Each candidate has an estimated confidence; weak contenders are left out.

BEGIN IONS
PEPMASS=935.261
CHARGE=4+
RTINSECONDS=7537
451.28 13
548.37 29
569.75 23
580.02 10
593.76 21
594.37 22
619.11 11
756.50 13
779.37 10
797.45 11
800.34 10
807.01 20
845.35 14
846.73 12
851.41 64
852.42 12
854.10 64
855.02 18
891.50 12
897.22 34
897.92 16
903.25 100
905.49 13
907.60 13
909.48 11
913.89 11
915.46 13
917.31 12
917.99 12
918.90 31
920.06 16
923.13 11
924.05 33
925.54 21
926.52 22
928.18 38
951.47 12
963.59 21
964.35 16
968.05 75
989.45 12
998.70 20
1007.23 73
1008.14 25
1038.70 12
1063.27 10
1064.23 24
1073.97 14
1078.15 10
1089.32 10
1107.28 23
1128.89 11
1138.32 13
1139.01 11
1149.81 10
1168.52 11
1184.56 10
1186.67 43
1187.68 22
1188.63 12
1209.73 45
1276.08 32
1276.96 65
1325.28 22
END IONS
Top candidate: [TMTpro]-THSGLTDGIPLQSISAPGSGIWSDGK[TMTpro]DK[TMTpro] as its M+1 isotope (0.75); or [TMTpro]-THSGLTDGIPLQ[Deamidated]SISAPGSGIWSDGK[TMTpro]DK[TMTpro] (0.10); or something unlisted (0.15)
From protein: CCR4-NOT transcription complex subunit 1 (CNOT1, A5YKK6) | Residues: 300-327 | Taxon: Homo sapiens
Ion assignments, taking the likeliest candidate:
- 451.28: y1
- 548.37: y2-H2O
- 800.34: b5
- 851.41: y19^3
- 854.10: b14-H2O^2
- 928.18: y12^2
- 963.59: y13^2
- 998.70: y3
- 1007.23: y14^2
- 1107.28: y16^2
- 1186.67: b9
- 1187.68: b9 13C
- 1276.08: y19^2

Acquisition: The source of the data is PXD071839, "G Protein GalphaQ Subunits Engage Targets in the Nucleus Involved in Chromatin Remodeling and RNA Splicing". Sample species: Homo sapiens. Recorded for this sample: strain: HEK293A; material: cells; extract: streptavidin pulldown of biotinylated proteins; multiplexed conditions: Galphaq(Q209L)-TurboID, Galphaq(wild type)-TurboID, TurboID-CaaX control. For digestion, trypsin was used. Instrument: Orbitrap Fusion (fragmentation by CID). The fragment scans are low resolution (about ±0.5 m/z).